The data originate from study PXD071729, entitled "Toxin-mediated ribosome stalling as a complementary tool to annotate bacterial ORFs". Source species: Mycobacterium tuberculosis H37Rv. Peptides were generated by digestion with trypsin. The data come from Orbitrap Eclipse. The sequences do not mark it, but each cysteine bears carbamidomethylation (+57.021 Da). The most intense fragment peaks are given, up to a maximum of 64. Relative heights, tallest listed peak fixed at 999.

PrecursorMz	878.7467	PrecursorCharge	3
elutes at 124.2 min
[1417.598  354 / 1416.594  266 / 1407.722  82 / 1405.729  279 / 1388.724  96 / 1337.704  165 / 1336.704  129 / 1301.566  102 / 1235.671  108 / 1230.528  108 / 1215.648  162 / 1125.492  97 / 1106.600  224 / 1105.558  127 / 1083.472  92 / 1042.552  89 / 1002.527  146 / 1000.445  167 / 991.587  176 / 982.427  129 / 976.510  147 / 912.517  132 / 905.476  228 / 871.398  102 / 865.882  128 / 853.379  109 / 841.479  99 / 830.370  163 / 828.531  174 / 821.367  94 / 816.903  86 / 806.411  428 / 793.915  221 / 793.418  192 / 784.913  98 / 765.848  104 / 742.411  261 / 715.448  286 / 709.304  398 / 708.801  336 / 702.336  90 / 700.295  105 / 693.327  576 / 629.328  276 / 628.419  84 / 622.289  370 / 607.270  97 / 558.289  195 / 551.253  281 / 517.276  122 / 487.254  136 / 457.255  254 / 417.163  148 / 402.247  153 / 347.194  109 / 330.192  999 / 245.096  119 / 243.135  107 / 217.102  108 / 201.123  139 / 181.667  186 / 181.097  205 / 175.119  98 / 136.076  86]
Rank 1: EYAAEHGLETEADIEAVLAAGM[+15.9949]AEK
Estimated confidence: 0.99
Modified residues: oxidation on M22; Monoisotopic mass: 2633.2167 Da; Error: +0.6 ppm; Intensity explained: 48%; Bond coverage: 13 of 24; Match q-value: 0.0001; Taxon: Mycobacterium tuberculosis
Fragment annotation:
136.076	Imm-Y
347.194	y3
417.163	internal TEAD
487.254	y5-CH4SO
551.253	y5
558.289	y6-CH4SO
622.289	y6
629.328	y7-CH4SO
693.327	y7
708.801	b13^2
709.304	b13^2 13C
742.411	y8-CH4SO
806.411	y8
841.479	y9-CH4SO
853.379	b8-H2O
871.398	b8
905.476	y9
912.517	y10-CH4SO
976.510	y10
982.427	b9-H2O
1000.445	b9
1083.472	b10-H2O
1105.558	y11
1230.528	b11
1301.566	b12
1416.594	b13
1417.598	b13 13C